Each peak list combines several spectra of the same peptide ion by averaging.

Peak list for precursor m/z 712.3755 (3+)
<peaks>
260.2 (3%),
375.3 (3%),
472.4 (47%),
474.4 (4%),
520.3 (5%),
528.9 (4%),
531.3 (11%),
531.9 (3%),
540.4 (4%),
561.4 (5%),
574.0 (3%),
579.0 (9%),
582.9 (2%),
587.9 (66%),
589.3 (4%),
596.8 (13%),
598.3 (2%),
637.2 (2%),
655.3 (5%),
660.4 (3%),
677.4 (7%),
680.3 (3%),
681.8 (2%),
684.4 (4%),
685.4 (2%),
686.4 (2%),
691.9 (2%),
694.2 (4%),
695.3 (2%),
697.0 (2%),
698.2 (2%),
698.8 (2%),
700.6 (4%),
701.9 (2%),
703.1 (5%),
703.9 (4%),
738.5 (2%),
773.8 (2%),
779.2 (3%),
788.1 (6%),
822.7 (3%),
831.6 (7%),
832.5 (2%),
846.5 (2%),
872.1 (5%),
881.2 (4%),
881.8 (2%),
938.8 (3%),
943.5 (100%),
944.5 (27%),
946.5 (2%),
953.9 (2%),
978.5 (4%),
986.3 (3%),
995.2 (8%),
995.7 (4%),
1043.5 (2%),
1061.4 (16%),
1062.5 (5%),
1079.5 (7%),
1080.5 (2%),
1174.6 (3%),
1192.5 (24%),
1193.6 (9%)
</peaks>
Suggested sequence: DIYKDETLTIPEGVSVDIK - 0.99
Modified residues: none; Formula: C95H155N21O34; Bond coverage: 11 of 18; Taxon: Schizosaccharomyces pombe
Annotated peaks: 260.2 = y2; 375.3 = y3; 472.4 = y9++; 474.4 = y4; 520.3 = b4; 528.9 = y10++; 531.3 = b9-H2O++; 540.4 = b9++; 561.4 = y5; 579.0 = y11++; 587.9 = b10-H2O++; 596.8 = b10++; 660.4 = y6; 738.5 = b13++; 788.1 = b14++; 831.6 = b15++; 846.5 = y8; 881.2 = b16++; 943.5 = y9; 944.5 = y9 M+1; 978.5 = b8; 995.2 = b18++; 1061.4 = b9-H2O; 1062.5 = b9-H2O M+1; 1079.5 = b9; 1080.5 = b9 M+1; 1174.6 = b10-H2O; 1192.5 = b10; 1193.6 = b10 M+1

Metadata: Biological source: Schizosaccharomyces pombe. MS/MS fragmentation: CID. Expect fragment mass errors of up to 0.5 m/z.